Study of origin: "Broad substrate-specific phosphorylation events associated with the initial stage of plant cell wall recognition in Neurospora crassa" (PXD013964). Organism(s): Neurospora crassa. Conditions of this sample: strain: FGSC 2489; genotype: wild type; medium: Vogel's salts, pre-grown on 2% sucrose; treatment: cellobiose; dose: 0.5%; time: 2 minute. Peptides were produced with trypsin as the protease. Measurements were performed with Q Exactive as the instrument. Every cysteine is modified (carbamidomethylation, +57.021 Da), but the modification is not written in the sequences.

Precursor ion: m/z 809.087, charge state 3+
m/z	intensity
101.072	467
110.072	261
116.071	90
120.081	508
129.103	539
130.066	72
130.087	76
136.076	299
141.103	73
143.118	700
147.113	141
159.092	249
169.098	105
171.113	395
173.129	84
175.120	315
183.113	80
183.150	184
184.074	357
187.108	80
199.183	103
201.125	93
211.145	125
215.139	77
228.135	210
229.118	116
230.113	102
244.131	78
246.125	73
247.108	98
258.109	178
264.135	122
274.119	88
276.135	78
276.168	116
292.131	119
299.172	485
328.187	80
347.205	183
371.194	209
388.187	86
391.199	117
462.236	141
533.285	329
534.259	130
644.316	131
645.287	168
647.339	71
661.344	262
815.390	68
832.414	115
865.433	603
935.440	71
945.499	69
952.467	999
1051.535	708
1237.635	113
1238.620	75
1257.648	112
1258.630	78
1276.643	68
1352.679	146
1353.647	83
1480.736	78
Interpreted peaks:
y1 +R: 175.120
y2 +T: 276.168
y3 +A: 347.205
y4 +W: 533.285
y5 +Q: 661.344
y7 +GF: 865.433
y8 +S: 952.467
y9 +V: 1051.535
y11 +SV: 1237.635
b2 +AV: 171.113
b3 +Q: 299.172
b4 +Y: 462.236
b8: 945.499
y5-NH3: 644.316
y8-NH3: 935.440
b7-NH3: 815.390
b11-H2O: 1257.648
b11-NH3: 1258.630
a2: 143.118
int. SV-H2O: 169.098
int. SV: 187.108
int. VQ: 228.135
int. NE[+14.0157]-CO: 230.113
int. KD: 244.131
int. NE[+14.0157]: 258.109
int. QY-CO: 264.135
int. FQ: 276.135
int. QY: 292.131
int. LNE[+14.0157]: 371.194
int. VQY: 391.199
int. YLNE[+14.0157]: 534.259
immonium Q: 101.072
immonium F: 120.081
immonium Y: 136.076
immonium W: 159.092
Proposed sequence: AVQYLNE[+14.0157]IKDSVVSGFQWATR
Confidence: strong, 85%
Modified residues: methylation on E7
Calculated monoisotopic mass: 2424.2438 Da
Share of listed intensity explained: 71%
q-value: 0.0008
Protein: Elongation factor 2 (cot-3, Q96X45)
Taxon: Neurospora crassa
Residues whose order the peaks leave open: A1-V2, L5-I8, K9-D10, S11-V12, G15-F16